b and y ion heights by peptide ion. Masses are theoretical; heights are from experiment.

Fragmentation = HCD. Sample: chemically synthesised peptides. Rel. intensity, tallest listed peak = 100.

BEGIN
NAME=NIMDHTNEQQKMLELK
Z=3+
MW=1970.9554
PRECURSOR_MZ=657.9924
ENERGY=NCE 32
质荷比;相对强度;归属
147.113;59;y1
228.134;59;b2
260.197;90;y2
359.175;6;b3
381.233;3;y6 2+
389.239;14;y3
474.202;3;b4
478.201;3;b8 2+
509.292;3;y8 2+
573.813;3;y9 2+
606.259;3;b10 2+
611.261;7;b5
630.834;7;y10 2+
633.364;27;y5
670.307;2;b11 2+
681.358;21;y11 2+
712.308;7;b6
735.827;9;b12 2+
749.888;48;y12 2+
761.459;22;y6
792.369;6;b13 2+
807.401;36;y13 2+
826.351;3;b7
856.890;10;b14 2+
872.921;100;y14 2+
889.518;10;y7
929.464;5;y15 2+
955.394;13;b8
1017.576;7;y8
1083.452;9;b9
1146.619;4;y9
1211.511;12;b10
1260.662;9;y10
1361.709;10;y11
END

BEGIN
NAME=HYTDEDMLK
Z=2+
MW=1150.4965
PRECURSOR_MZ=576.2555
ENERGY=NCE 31
质荷比;相对强度;归属
147.113;61;y1
260.197;23;y2
301.130;97;b2
391.237;30;y3
402.177;4;b3
506.264;4;y4
517.204;13;b4
635.307;18;y5
646.247;8;b5
750.334;13;y6
761.274;67;b6
851.382;100;y7
892.314;56;b7
1005.398;17;b8
1014.445;97;y8
END

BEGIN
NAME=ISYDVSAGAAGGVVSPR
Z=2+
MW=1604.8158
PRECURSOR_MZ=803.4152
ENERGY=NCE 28
质荷比;相对强度;归属
175.119;3;y1
201.123;12;b2
272.172;15;y2
359.204;24;y3
364.187;1;b3
407.233;1;y9 2+
458.272;10;y4
471.262;2;y11 2+
479.214;29;b4
514.778;1;y12 2+
557.341;3;y5
564.312;1;y13 2+
578.282;10;b5
614.362;10;y6
665.314;3;b6
671.383;39;y7
703.357;3;y15 2+
736.351;4;b7
742.421;41;y8
793.373;2;b8
813.458;19;y9
864.410;3;b9
870.479;80;y10
935.447;2;b10
941.516;42;y11
992.468;1;b11
1028.548;100;y12
1049.490;1;b12
1127.617;15;y13
1148.558;2;b13
1242.644;11;y14
1247.627;1;b14
1334.659;1;b15
1405.707;3;y15
1492.739;2;y16
END

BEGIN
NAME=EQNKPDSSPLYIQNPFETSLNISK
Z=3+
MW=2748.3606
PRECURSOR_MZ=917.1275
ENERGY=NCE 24
质荷比;相对强度;归属
147.113;3;y1
234.145;23;y2
258.108;4;b2
347.229;7;y3
372.151;1;b3
443.699;1;b8 2+
461.272;13;y4
492.225;6;b9 2+
500.246;5;b4
519.777;1;y9 2+
548.767;19;b10 2+
568.303;52;y10 2+
574.356;6;y5
597.299;4;b5
625.325;22;y11 2+
630.299;45;b11 2+
661.388;13;y6
686.841;16;b12 2+
689.354;9;y12 2+
712.326;3;b6
745.896;5;y13 2+
750.870;17;b13 2+
762.436;22;y7
807.892;24;b14 2+
827.428;3;y14 2+
856.418;2;b15 2+
886.390;12;b8
891.478;15;y8
929.952;1;b16 2+
932.496;5;y16 2+
976.012;1;y17 2+
994.473;2;b17 2+
1038.547;12;y9
1044.997;1;b18 2+
1088.513;1;b19 2+
1096.527;22;b10
1125.568;2;y20 2+
1135.599;100;y10
1145.055;1;b20 2+
1202.077;1;b21 2+
1246.637;1;y22 2+
1249.642;51;y11
1258.619;3;b22 2+
1259.590;28;b11
1302.135;1;b23 2+
1372.674;16;b12
1377.701;21;y12
1490.785;7;y13
1500.733;7;b13
1614.776;8;b14
1653.848;2;y14
1766.932;1;y15
END

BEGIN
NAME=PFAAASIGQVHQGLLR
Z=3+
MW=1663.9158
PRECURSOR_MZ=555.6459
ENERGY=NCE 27
质荷比;相对强度;归属
175.119;5;y1
245.128;26;b2
316.166;17;b3
362.217;5;y6 2+
387.203;13;b4
458.240;8;b5
504.291;10;y9 2+
560.833;9;y10 2+
586.367;9;y5
604.349;29;y11 2+
639.867;36;y12 2+
675.386;34;y13 2+
710.905;100;y14 2+
723.426;10;y6
784.439;39;y15 2+
1007.574;8;y9
END

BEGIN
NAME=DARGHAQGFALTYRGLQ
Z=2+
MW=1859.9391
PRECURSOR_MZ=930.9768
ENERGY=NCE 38
质荷比;相对强度;归属
147.076;45;y1
187.071;7;b2
260.160;8;y2
343.172;31;b3
397.189;23;b8 2+
400.194;8;b4
470.723;34;b9 2+
473.283;10;y4
506.241;59;b10 2+
537.253;15;b5
562.783;11;b11 2+
608.290;15;b6
613.307;8;b12 2+
636.346;13;y5
731.383;4;y13 2+
736.349;12;b7
737.394;13;y6
759.894;3;y14 2+
772.889;16;b14 2+
793.370;8;b8
801.400;10;b15 2+
837.945;3;y15 2+
850.478;16;y7
857.942;5;b16 2+
873.463;100;y16 2+
921.515;18;y8
940.438;9;b9
1011.476;13;b10
1068.584;10;y9
1124.560;11;b11
1125.605;42;y10
1225.607;6;b12
1253.664;24;y11
1324.701;30;y12
1461.760;3;y13
1518.781;6;y14
END

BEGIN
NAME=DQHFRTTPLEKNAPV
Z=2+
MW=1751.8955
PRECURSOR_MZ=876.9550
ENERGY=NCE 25
质荷比;相对强度;归属
215.139;16;y2
381.152;2;b3
528.314;4;y5
613.302;3;b10 2+
677.349;9;b11 2+
734.371;22;b12 2+
755.412;3;y13 2+
769.889;100;b13 2+
818.416;2;b14 2+
819.442;17;y14 2+
867.493;5;y8
886.417;9;b7
1096.553;3;b9
1225.596;7;b10
1353.691;6;b11
1538.771;4;b13
END

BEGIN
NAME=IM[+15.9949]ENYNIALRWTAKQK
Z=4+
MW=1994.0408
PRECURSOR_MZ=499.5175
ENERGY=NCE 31
质荷比;相对强度;归属
147.113;5;y1
237.655;1;y4 2+
261.127;11;b2
275.171;6;y2
288.179;1;y5 2+
344.210;1;y8 3+
367.889;2;y9 3+
381.219;1;y6 2+
390.169;4;b3
403.266;3;y3
405.584;3;y10 3+
443.598;1;y11 3+
459.269;5;y7 2+
474.303;4;y4
497.953;1;y12 3+
504.212;26;b4
515.811;40;y8 2+
535.967;1;y13 3+
551.330;100;y9 2+
575.351;2;y5
607.872;34;y10 2+
616.986;1;b15 3+
627.993;3;y15 3+
664.893;15;y11 2+
667.276;13;b5
746.425;3;y12 2+
761.430;1;y6
781.319;9;b6
803.447;3;y13 2+
867.968;1;y14 2+
1101.653;1;y9
END